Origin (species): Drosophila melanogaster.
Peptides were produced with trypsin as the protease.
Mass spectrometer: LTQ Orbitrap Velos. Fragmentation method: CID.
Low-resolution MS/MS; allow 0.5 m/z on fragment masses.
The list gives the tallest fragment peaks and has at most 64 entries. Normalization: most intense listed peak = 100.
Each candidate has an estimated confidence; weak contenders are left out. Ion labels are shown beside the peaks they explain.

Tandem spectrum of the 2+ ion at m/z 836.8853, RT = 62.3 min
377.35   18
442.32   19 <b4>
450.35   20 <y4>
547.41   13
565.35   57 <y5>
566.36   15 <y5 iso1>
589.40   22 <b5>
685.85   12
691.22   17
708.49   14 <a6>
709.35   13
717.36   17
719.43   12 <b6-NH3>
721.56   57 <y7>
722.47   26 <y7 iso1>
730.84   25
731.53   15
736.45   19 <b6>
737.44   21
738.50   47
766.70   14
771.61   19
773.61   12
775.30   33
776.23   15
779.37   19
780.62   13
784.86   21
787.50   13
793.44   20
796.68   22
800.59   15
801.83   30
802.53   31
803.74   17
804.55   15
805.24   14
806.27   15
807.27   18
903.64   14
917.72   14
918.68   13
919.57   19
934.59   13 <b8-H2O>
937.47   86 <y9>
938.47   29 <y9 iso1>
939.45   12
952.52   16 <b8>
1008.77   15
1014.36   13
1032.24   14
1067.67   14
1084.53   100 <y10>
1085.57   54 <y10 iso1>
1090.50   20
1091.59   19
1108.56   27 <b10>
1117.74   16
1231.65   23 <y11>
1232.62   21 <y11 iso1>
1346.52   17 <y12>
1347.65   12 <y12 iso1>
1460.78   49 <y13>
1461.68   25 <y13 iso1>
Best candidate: LVNDFFDTGVDTDKS
Est. probability: 0.99
Other contenders: none
PTMs: none
Molecular formula: C73H109N17O28
Monoisotopic mass: 1671.7628 Da
Mass error: -4.0 ppm
Bonds covered: 8 of 14
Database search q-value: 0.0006
Species: Drosophila melanogaster